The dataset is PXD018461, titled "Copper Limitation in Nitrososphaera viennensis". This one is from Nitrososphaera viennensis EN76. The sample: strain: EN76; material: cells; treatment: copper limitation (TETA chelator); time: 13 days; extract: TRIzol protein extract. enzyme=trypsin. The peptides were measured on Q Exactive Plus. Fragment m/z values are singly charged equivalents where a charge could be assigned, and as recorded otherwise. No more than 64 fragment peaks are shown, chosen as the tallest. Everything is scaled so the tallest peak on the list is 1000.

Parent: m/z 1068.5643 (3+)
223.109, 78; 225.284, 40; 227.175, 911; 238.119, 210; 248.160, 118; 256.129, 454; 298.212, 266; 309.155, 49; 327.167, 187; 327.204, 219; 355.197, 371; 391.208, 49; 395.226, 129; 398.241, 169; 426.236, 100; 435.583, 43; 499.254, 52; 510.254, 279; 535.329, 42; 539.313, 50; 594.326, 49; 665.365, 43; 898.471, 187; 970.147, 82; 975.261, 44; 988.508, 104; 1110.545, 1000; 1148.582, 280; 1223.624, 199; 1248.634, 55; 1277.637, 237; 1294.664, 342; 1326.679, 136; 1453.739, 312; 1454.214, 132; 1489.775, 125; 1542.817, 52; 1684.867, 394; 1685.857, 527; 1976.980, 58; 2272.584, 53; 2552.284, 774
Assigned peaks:
b2 227.18
int. APS-18 238.12
y2 248.16
int. APS 256.13
b3 298.21
int. APSA 327.17
int. PSAV 355.20
int. PGHV 391.21
y3 395.23
int. PSAVGS 499.25
y4 510.25
b6-18 535.33
y7 898.47
y17^2 988.51
y9 1110.55
y10 1223.62
y11-17 1277.64
y11 1294.66
y27^2 1453.74
y15 1684.87
y15+i 1685.86
y23 2552.28
Peptide call: IIAPSAVGSLGFDYKPGHVALPDQFIDFTK - 0.90
Formula: C151H227N35O42 | Precursor error: +0.2 ppm | Explained intensity: 79% | Bond coverage: 12 of 29 | From protein: Purine nucleoside phosphorylase (NVIE_017220, A0A060HR46) | Residues: 83-112 | Protein's organism: Nitrososphaera viennensis